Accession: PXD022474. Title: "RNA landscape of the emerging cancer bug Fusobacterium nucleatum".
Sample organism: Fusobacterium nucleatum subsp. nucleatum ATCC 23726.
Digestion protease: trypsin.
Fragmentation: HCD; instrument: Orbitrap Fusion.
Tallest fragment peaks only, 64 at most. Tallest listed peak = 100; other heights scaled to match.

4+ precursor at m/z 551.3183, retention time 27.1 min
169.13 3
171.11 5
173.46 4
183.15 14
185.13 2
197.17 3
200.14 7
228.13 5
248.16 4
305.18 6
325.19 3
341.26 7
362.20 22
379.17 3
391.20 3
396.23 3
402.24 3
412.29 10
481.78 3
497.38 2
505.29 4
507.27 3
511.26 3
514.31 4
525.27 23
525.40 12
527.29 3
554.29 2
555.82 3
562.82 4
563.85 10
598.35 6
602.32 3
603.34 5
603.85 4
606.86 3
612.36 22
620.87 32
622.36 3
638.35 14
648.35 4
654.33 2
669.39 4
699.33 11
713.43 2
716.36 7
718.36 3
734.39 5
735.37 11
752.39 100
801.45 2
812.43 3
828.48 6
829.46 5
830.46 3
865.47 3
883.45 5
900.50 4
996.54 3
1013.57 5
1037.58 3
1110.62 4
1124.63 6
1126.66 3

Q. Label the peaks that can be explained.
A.
248.16 y2 +TK
305.18 y3 +G
362.20 y4 +G
525.27 y5 +Y
638.35 y6 +L
752.39 y7 +N
865.47 y8 +I
1037.58 y20++
341.26 b3 +KVI
412.29 b4 +A
828.48 b8
514.31 b10++ +KA
563.85 b11++ +V
620.87 b12++ +N
669.39 b13++ +P
734.39 y7-H2O
735.37 y7-NH3
612.36 b12-NH3++
171.11 int AV
185.13 int IA
200.14 int KA
228.13 int IN
325.19 int NPI
391.20 int NLY

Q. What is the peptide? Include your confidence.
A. KVIALSTDKAVNPINLYGGTK
How sure: 99%
Competing matches: none in contention

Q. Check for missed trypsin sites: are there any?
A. 2 in total, after K1 and K9.